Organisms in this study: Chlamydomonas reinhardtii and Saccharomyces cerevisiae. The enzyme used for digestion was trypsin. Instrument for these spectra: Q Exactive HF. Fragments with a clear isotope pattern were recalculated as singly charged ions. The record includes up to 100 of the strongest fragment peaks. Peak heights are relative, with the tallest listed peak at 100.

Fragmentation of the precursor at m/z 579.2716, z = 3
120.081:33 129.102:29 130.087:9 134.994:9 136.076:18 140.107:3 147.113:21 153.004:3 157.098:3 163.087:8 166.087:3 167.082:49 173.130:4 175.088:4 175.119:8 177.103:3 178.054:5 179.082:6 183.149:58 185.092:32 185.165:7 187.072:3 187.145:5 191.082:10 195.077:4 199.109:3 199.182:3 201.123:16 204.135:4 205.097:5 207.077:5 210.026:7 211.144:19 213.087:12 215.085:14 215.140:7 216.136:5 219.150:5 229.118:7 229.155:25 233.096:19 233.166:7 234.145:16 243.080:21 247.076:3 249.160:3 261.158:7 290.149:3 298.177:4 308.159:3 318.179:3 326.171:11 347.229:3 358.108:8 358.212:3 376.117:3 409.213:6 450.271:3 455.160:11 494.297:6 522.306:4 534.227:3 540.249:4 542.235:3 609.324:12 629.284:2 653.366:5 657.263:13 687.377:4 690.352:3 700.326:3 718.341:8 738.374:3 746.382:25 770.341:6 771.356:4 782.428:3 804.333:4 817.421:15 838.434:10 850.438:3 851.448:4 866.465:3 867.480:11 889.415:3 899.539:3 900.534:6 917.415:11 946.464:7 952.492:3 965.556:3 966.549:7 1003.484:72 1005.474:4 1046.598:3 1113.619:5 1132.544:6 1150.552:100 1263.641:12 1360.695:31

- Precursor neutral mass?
  With 1.00728 as the proton mass, (m/z − 1.00728) × 3 = 1734.793 Da.

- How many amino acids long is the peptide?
  Peptide length = 15 residues.

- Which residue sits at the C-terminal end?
  K, that is, lysine.

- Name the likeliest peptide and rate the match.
  #1 EMDPIFGEAHDFLSK - near certain

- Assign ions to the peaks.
  * 120.081 = F immonium
* 129.102 = y(1)-H2O
* 130.087 = y(1)-NH3
* 147.113 = y(1)
* 173.130 = int LS-CO
* 177.103 = int FG-CO
* 183.149 = int PI-CO
* 185.092 = int DP-CO
* 187.072 = int GE
* 201.123 = int LS
* 205.097 = int FG
* 211.144 = int PI
* 213.087 = int DP
* 216.136 = y(2)-H2O
* 233.096 = a(2)
* 233.166 = int IF-CO
* 234.145 = y(2)
* 243.080 = b(2)-H2O
* 247.076 = int MD
* 261.158 = int IF
* 318.179 = int IFG
* 326.171 = int DPI
* 347.229 = y(3)
* 358.108 = b(3)-H2O
* 358.212 = int PIF
* 376.117 = b(3)
* 409.213 = y(7)^2
* 455.160 = b(4)-H2O
* 494.297 = y(4)
* 609.324 = y(5)
* 746.382 = y(6)
* 817.421 = y(7)
* 946.464 = y(8)
* 1003.484 = y(9)
* 1132.544 = y(10)-H2O
* 1150.552 = y(10)
* 1263.641 = y(11)
* 1360.695 = y(12)

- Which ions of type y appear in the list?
  y1, y2, y3, y4, y5, y6, y7, y8, y9, y10, y11 and y12.

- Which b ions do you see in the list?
  b3.

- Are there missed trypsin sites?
  Missed cleavages: none.

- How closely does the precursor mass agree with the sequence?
  Compared with the calculated m/z (579.2714), the error amounts to +0.4 ppm.